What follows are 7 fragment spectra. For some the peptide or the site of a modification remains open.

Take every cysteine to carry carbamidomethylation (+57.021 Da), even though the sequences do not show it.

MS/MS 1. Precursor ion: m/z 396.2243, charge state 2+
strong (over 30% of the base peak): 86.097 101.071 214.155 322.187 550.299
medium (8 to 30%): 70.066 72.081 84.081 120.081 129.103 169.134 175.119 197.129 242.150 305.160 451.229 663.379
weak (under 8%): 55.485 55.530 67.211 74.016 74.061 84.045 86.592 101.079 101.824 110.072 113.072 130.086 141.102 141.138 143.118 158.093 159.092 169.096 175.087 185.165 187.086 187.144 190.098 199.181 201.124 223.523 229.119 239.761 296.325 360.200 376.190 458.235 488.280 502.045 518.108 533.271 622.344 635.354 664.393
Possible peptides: unassigned

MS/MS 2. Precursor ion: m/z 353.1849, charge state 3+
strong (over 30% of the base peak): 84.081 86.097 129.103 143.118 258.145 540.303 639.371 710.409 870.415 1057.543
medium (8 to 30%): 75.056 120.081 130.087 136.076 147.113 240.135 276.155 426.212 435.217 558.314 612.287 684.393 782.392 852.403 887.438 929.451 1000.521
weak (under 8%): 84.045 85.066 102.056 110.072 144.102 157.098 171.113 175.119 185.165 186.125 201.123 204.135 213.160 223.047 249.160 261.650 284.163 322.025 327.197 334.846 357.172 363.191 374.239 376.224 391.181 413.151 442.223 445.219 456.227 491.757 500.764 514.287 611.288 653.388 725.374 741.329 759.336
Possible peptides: unknown

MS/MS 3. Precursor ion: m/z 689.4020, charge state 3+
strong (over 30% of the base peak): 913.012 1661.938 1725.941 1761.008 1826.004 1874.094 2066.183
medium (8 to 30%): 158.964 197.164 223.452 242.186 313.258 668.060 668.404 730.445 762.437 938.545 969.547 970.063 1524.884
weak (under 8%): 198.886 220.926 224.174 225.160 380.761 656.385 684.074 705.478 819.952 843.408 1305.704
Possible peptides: {"KLVSDGLIIRKPVTM(+15.99)HSR": 0.90}
Error: +0.6 ppm
Protein: Ribosomal protein L19 (BJF96_g989, A0A2J8CFP4)
Fragment ions: {"1725.941": "y15", "1761.008": "y16-CH4SO", "1874.094": "b17-H2O", "1661.938": "y15-CH4SO", "2066.183": "prec", "913.012": "y16^2", "969.547": "y17^2", "762.437": "y13^2", "730.445": "y13-CH4SO^2", "242.186": "b2", "313.258": "a3", "225.160": "b2-NH3", "224.174": "b2-H2O", "819.952": "y14^2", "843.408": "y7"}

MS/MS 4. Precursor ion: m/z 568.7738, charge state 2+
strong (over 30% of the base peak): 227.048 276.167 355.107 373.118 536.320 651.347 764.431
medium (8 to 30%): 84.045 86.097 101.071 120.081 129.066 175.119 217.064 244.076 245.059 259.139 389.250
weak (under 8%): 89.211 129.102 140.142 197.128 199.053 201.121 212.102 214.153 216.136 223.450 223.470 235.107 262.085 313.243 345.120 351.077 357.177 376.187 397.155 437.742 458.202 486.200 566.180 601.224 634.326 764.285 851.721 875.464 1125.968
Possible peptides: unassigned

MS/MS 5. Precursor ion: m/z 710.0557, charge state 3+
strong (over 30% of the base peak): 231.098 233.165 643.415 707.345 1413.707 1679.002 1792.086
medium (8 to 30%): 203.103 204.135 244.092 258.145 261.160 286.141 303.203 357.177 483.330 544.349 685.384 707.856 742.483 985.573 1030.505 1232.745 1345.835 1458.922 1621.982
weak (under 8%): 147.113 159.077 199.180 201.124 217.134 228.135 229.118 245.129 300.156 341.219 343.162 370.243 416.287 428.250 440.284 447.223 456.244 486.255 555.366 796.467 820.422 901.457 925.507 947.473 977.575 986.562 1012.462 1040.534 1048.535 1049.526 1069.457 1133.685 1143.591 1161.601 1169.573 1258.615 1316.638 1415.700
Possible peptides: no peptide assigned

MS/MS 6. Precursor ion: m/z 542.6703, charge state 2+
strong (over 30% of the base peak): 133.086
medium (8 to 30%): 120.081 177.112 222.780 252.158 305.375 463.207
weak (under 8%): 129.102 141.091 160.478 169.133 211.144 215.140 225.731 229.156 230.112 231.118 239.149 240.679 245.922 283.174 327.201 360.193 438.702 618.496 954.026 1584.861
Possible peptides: unassigned

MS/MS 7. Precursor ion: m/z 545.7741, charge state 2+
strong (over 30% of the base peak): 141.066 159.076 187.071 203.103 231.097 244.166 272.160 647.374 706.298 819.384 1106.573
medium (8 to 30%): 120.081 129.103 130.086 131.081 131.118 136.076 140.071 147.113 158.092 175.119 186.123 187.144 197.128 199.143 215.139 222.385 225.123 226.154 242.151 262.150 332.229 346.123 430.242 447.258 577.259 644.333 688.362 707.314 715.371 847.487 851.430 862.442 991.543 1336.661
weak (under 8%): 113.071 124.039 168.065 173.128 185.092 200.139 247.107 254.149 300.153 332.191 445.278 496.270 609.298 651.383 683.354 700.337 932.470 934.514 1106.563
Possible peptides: no reliable match

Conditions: The biological material was derived from Verticillium dahliae JR2. The proteins underwent trypsin digestion. Tandem mass spectra were obtained on Q Exactive HF. Fragment peaks have been charge-reduced to 1+ wherever their charge could be determined.